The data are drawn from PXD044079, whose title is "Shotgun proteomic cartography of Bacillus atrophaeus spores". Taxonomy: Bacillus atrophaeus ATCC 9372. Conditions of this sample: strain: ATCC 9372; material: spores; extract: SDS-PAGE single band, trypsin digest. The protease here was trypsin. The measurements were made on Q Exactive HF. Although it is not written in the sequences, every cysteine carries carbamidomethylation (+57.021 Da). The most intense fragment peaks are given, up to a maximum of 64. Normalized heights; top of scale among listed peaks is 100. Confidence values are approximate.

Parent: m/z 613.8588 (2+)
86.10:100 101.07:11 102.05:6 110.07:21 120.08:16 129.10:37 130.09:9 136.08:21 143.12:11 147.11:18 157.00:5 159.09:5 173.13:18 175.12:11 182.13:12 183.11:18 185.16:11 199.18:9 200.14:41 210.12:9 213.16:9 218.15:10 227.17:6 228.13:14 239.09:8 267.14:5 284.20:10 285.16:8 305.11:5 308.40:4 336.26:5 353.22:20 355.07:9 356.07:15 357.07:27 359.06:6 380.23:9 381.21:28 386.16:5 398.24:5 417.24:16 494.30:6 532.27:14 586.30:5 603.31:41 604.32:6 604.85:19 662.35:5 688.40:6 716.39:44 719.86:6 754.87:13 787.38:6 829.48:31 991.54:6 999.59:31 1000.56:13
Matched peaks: y1 +K = 147.11; y2 +A = 218.15; y4 +AQ = 417.24; y5 +D = 532.27; y6 +A = 603.31; y7 +L = 716.39; y8 +L = 829.48; y10 +GL = 999.59; b2 +QV = 228.13; b3 +G = 285.16; b4 +L = 398.24; y1-H2O = 129.10; y1-NH3 = 130.09; b2-H2O = 210.12; b3-H2O = 267.14; b4-H2O = 380.23; b4-NH3 = 381.21; b5-NH3 = 494.30; a1 = 101.07; a2 = 200.14; p-H2O++ = 604.85; int LL-CO = 199.18; int LL = 227.17; int GLL = 284.20; imm(L/I) = 86.10
Peptide call: QVGLLLADAQAK
Confidence: 0.99
Modified residues: none | Elemental formula: C54H95N15O17 | Monoisotopic mass: 1225.7030 Da | Mass error: +0.0 ppm | Share of listed intensity explained: 61% | Taxon: Bacillus atrophaeus | Precursor neutral mass: 1225.703 Da